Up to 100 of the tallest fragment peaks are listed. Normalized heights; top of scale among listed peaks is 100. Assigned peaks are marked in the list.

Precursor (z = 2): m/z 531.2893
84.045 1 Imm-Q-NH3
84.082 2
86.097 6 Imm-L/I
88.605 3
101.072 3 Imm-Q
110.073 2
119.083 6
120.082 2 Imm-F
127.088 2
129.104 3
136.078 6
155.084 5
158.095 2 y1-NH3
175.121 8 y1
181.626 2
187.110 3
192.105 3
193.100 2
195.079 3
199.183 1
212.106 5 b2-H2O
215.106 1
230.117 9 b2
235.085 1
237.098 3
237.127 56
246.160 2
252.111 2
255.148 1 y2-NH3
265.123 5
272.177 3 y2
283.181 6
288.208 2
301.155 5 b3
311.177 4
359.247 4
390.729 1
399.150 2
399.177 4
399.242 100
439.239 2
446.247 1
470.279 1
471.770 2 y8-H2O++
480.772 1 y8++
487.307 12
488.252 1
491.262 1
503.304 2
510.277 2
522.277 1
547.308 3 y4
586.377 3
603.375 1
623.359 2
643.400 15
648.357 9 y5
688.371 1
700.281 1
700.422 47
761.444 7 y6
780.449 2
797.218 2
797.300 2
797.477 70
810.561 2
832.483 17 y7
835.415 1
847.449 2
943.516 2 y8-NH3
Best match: TQAITFQPR (prob. 99%)
PTMs: none
Formula: C47H76N14O14
Neutral mass: 1060.564 Da
Residues whose order the peaks leave open: F6-Q7

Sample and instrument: Organism of origin: Arabidopsis thaliana. Sample details: genotype: DCS3 overexpression (HA tag); treatment: immunoprecipitation bait DCS3 (HA tag). Proteins were proteolysed with trypsin. Instrument: Orbitrap Fusion, HCD.